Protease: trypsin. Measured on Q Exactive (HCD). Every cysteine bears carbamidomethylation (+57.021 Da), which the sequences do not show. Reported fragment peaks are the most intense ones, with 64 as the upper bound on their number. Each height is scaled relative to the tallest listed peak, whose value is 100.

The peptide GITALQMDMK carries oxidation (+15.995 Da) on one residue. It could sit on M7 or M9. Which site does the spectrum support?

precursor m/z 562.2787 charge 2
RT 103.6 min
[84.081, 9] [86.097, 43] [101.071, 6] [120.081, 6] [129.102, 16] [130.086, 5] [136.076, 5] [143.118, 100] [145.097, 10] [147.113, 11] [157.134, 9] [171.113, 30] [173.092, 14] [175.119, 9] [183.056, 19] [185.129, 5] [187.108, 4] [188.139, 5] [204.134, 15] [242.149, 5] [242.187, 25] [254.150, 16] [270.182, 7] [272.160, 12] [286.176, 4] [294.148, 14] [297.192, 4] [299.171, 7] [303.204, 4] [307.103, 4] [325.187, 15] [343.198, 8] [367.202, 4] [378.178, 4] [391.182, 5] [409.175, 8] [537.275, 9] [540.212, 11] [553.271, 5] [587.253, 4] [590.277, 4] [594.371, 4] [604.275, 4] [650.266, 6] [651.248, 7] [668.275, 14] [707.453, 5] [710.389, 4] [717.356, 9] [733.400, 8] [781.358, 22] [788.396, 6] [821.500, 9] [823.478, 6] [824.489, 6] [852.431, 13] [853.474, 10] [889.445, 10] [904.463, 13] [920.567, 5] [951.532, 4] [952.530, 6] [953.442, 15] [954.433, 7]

M9 accounts for y_2 at 294.148 and y_3 at 409.175, which M7 cannot do. The modification is located at M9, i.e. GITALQMDM[Oxidation]K.

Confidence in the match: very high
Peak annotations: 147.113 -> y_1; 294.148 -> y_2; 409.175 -> y_3; 540.212 -> y_4; 668.275 -> y_5; 781.358 -> y_6; 391.182 -> y_6++; 953.442 -> y_8; 171.113 -> b_2; 272.160 -> b_3; 343.198 -> b_4; 129.102 -> y_1-H2O; 130.086 -> y_1-NH3; 604.275 -> y_5-CH4SO; 650.266 -> y_5-H2O; 651.248 -> y_5-NH3; 717.356 -> y_6-CH4SO; 788.396 -> y_7-CH4SO; 889.445 -> y_8-CH4SO; 254.150 -> b_3-H2O; 325.187 -> b_4-H2O; 143.118 -> a_2; 553.271 -> prec-H2O++; 145.097 -> internal TA-CO; 157.134 -> internal AL-CO; 173.092 -> internal TA; 185.129 -> internal AL; 242.149 -> internal LQ; 286.176 -> internal ITA; 84.081 -> imm K-NH3; 86.097 -> imm L/I; 101.071 -> imm Q